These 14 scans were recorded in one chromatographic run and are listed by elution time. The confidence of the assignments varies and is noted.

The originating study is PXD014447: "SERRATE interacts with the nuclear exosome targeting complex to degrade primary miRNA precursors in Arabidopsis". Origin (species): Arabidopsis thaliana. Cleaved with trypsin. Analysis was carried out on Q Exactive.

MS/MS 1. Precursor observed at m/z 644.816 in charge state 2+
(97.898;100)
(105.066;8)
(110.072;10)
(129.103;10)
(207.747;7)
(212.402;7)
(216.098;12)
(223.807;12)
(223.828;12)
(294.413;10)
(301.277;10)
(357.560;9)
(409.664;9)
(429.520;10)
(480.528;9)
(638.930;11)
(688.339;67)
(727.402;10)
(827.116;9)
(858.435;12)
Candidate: SQSQAVPGSSNAR (80%); else something else (20%)
Peak annotations: 688.339 y7, 216.098 b2, 858.435 y9

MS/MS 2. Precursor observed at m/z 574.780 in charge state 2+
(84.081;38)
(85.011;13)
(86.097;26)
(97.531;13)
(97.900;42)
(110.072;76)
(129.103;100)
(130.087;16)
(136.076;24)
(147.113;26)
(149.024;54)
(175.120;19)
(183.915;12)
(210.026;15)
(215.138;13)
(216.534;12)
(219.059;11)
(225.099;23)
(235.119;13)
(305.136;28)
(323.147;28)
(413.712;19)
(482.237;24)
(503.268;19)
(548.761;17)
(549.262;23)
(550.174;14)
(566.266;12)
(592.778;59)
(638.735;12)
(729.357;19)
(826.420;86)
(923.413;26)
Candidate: ANHPPEPQMK (95%)
Peak annotations: 129.103 y1-H2O, 826.420 y7, 110.072 immonium H, 84.081 immonium K-NH3, 305.136 b3-H2O, 323.147 b3, 147.113 y1, 482.237 y8(2+), 729.357 y6, 503.268 y4, 413.712 y7(2+), 130.087 y1-NH3, 566.266 p-NH3(2+)

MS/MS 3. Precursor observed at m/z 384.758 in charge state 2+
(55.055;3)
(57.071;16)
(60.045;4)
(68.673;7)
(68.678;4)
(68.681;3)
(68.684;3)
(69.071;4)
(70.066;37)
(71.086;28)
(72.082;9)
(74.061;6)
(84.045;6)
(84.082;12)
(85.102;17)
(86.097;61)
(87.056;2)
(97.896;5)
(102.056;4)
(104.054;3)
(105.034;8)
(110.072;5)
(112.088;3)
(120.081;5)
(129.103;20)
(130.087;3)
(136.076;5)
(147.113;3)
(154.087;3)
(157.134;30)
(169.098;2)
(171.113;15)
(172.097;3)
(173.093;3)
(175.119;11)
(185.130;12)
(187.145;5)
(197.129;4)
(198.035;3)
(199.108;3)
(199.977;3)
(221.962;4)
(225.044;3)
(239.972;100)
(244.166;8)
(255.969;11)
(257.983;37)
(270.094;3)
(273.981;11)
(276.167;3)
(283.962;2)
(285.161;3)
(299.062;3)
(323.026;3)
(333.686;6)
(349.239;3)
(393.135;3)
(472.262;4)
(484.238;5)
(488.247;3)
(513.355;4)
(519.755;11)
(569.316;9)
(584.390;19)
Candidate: ALALRPK (65%); else something else (35%)
Peak annotations: 86.097 immonium L/I, 70.066 immonium P, 157.134 a2, 129.103 y1-H2O, 584.390 y5, 84.082 immonium K-NH3, 185.130 b2, 244.166 y2, 513.355 y4, 112.088 immonium R-NH3, 147.113 y1, 349.239 y6(2+), 130.087 y1-NH3

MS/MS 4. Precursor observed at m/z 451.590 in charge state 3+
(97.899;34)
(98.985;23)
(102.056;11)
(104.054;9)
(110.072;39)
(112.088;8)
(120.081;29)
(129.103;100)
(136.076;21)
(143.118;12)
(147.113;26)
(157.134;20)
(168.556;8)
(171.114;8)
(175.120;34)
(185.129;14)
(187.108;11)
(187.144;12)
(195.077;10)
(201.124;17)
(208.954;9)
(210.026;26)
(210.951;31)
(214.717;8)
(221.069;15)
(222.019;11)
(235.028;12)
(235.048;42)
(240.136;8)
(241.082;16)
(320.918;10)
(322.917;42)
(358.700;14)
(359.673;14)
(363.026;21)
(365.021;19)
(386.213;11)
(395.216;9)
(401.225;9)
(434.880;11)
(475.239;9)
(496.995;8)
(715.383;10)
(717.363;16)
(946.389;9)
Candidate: unknown

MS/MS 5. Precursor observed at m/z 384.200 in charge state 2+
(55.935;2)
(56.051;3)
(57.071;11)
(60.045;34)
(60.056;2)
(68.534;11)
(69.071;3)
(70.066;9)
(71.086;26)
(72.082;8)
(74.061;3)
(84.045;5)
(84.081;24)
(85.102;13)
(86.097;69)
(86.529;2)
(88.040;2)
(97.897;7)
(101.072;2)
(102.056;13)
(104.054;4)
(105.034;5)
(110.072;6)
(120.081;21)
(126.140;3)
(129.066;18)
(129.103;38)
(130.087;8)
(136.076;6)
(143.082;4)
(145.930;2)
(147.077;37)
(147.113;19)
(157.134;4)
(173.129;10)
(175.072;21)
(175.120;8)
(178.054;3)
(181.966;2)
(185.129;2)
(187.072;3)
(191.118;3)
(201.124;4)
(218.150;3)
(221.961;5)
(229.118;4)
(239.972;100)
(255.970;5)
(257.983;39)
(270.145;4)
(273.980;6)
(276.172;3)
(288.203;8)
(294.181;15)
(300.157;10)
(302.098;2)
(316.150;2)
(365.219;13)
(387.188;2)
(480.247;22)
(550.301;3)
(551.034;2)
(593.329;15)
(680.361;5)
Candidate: SSLDAFK (95%)
Peak annotations: 86.097 immonium L/I, 129.103 y1-H2O, 147.077 a2, 60.045 a1, 84.081 immonium K-NH3, 480.247 y4, 120.081 immonium F, 175.072 b2, 147.113 y1, 294.181 y2, 593.329 y5, 365.219 y3, 300.157 int LDA, 130.087 y1-NH3, 680.361 y6, 270.145 b3-H2O, 276.172 y2-H2O, 88.040 immonium D, 316.150 int SLD, 387.188 int SLDA

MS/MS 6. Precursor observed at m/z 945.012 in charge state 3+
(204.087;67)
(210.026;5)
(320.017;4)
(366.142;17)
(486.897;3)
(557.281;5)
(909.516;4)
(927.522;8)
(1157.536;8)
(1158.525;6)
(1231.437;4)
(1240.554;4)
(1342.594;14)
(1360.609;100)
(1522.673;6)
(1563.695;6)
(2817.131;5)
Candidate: no reliable match

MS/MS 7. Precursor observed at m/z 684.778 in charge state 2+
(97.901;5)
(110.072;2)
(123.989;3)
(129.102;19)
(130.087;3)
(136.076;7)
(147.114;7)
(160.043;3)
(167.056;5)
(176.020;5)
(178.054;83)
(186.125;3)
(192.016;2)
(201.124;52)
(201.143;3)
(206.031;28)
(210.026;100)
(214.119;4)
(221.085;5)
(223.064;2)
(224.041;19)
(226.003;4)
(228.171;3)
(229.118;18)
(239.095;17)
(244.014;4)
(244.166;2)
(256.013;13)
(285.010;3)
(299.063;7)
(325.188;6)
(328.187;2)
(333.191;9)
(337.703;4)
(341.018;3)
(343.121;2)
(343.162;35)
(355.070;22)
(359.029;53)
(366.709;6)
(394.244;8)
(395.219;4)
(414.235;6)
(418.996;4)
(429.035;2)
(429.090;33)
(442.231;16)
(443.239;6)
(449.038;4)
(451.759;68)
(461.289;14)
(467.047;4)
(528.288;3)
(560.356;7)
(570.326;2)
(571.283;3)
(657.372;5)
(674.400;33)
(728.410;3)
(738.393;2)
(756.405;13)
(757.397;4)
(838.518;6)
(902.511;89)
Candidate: none found

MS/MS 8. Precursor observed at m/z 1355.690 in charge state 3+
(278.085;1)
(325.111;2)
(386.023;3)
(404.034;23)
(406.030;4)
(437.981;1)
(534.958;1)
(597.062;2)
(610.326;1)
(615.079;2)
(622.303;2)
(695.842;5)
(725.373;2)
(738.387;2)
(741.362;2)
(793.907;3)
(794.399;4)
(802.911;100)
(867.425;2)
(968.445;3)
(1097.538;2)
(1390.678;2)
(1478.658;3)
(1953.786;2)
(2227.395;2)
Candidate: unidentified

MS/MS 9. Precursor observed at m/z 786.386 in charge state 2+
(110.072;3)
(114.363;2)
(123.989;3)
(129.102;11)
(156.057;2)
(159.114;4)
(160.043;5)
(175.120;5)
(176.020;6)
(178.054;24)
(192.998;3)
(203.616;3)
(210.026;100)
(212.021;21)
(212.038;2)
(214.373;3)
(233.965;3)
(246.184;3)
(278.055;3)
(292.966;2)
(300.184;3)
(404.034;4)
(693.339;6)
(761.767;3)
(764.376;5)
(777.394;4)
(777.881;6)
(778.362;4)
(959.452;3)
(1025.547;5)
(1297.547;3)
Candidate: not identified

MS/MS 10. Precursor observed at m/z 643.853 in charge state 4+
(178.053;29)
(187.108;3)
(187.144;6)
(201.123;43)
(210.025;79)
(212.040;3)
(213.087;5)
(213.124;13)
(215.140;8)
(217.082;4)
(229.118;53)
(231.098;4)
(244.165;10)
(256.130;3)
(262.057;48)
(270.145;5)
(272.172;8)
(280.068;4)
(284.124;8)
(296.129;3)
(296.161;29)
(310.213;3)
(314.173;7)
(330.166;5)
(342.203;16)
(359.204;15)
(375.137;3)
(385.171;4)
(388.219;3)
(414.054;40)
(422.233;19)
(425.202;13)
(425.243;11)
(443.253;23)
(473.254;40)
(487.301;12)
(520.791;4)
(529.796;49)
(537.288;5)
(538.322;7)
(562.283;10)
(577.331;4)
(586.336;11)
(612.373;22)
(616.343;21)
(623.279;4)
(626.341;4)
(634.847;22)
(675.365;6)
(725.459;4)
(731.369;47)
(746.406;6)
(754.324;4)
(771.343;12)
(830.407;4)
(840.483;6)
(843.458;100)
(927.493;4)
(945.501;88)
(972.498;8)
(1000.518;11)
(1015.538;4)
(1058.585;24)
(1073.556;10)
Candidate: no confident match

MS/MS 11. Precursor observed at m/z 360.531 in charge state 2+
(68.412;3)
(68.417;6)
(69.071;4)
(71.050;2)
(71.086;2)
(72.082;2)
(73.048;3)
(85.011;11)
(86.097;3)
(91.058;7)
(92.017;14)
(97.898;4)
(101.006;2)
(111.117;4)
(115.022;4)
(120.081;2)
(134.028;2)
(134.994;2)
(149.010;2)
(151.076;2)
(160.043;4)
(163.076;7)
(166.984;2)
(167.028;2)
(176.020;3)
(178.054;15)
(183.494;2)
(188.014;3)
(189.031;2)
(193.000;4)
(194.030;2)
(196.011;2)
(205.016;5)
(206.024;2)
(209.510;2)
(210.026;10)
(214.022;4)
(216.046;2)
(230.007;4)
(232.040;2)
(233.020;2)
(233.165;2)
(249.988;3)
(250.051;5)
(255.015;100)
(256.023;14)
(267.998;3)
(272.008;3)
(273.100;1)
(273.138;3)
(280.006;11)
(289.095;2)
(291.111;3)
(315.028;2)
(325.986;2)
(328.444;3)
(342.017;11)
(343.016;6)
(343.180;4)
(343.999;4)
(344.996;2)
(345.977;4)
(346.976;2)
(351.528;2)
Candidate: no reliable match

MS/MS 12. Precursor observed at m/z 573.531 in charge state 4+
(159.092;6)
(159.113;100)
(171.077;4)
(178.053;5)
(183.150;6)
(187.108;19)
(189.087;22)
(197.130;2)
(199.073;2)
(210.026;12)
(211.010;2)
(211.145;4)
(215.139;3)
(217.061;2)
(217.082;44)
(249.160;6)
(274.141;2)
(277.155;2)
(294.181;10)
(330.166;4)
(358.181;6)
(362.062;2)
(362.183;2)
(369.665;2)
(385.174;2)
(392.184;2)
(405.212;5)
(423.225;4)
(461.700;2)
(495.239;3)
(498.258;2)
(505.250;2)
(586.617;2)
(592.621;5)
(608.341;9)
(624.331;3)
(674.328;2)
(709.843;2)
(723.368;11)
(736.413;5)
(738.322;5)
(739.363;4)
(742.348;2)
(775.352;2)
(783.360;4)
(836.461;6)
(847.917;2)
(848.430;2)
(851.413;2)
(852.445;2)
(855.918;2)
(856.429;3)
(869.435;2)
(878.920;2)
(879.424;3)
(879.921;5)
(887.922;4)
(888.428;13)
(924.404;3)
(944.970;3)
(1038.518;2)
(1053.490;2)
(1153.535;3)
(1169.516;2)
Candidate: none found

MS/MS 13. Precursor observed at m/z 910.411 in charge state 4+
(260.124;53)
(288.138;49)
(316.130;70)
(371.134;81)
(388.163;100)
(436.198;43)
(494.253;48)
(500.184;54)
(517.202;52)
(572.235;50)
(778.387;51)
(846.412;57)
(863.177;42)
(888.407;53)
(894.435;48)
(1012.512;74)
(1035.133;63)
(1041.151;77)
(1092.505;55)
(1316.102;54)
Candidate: unknown

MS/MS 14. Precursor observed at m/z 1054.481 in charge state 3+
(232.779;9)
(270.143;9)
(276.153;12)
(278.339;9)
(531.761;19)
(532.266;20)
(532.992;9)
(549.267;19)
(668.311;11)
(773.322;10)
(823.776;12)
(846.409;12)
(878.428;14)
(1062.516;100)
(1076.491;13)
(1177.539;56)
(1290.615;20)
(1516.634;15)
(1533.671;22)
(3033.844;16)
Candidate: unidentified